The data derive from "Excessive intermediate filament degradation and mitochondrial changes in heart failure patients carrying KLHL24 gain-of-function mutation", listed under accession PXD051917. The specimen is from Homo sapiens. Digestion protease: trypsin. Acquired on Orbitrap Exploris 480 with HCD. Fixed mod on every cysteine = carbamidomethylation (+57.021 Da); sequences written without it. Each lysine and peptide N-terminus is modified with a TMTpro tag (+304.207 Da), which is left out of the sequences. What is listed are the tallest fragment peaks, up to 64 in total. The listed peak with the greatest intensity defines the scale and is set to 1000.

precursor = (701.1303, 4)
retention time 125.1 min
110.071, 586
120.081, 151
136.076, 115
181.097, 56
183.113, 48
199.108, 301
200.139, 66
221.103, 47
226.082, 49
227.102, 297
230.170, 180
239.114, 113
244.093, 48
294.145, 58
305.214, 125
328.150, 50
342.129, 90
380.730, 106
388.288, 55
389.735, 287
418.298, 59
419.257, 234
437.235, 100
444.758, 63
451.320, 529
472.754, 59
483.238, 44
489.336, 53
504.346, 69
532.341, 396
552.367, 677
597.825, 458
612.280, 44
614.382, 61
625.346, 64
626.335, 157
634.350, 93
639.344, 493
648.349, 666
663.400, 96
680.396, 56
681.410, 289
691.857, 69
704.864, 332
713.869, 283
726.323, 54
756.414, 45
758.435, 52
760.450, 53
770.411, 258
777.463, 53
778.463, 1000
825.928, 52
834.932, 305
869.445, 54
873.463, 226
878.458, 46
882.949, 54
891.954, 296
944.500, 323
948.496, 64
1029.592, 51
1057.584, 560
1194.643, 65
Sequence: NLPEDAIHTMIENLQPETK, probability 99%
Modified residues: only the fixed ones | Molecular formula: C110[13C]14H203N27[15N]4O39S | Precursor error: -0.2 ppm | Cleavages seen: 17 of 18 | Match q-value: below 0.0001 | Neutral mass: 2800.492 Da | Order taken from the database: P3-E4
Ion assignments: 451.32 y1, 552.37 y2, 681.41 y3, 778.46 y4, 389.74 y4 2+, 419.26 b1, 532.34 b2, 758.44 b4, 873.46 b5, 944.50 b6, 1057.58 b7, 1194.64 b8, 597.83 b8 2+, 648.35 b9 2+, 713.87 b10 2+, 770.41 b11 2+, 834.93 b12 2+, 891.95 b13 2+, 948.50 b14 2+, 663.40 y3-H2O, 760.45 y4-H2O, 380.73 y4-H2O 2+, 444.76 y5-H2O 2+, 639.34 b9-H2O 2+, 704.86 b10-H2O 2+, 825.93 b12-H2O 2+, 882.95 b13-H2O 2+, 504.35 a2, 1029.59 a7, 199.11 int(PE-CO), 221.10 int(HT-H2O), 226.08 int(EN-H2O), 227.10 int(PE), 239.11 int(HT), 244.09 int(EN), 328.15 int(PET), 342.13 int(PED), 483.24 int(IHTM), 110.07 immonium H, 305.21 cleaved tag